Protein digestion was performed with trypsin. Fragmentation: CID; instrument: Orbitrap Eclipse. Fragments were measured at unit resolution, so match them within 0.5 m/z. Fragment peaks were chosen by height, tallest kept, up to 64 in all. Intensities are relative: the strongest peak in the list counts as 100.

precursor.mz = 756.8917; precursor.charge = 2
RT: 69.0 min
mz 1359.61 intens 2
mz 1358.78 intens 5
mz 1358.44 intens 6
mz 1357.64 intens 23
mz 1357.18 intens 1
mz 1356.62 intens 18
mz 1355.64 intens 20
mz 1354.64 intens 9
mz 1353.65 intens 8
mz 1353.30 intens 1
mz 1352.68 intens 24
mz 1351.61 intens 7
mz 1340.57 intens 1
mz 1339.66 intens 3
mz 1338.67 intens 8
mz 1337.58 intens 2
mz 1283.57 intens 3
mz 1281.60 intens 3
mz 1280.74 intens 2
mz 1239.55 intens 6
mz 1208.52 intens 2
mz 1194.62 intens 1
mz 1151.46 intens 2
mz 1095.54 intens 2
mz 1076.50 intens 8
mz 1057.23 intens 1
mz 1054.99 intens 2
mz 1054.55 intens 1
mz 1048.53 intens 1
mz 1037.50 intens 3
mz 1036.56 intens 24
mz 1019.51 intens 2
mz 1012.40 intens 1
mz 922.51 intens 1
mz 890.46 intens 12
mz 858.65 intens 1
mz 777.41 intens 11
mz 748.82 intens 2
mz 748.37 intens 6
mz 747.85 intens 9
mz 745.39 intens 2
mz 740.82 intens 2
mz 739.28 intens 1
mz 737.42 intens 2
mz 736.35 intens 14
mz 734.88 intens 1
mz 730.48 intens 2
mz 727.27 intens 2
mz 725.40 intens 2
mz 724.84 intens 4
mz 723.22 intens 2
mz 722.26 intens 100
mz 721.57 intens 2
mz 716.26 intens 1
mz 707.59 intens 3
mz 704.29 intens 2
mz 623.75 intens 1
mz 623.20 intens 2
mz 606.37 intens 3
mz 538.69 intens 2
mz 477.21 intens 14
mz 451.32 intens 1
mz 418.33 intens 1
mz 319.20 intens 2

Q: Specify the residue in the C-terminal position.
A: Arginine (R)

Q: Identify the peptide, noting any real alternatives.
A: [TMTpro]-GDNGEIWYVR
Probability correct: 99%
Next best: none

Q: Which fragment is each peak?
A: b2 at 477.21, y4-NH3 at 606.37, y5 at 736.35, y5 M+1 at 737.42, precursor-H2O^2 at 747.85, b5 at 777.41, b6 at 890.46, y8 at 1036.56, y8 M+1 at 1037.50, b7 at 1076.50, b8 at 1239.55, b9 at 1338.67, b9 M+1 at 1339.66

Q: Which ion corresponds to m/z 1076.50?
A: m/z 1076.50 is due to b7, that is, the first 7 residues (GDNGEIW), charge 1+.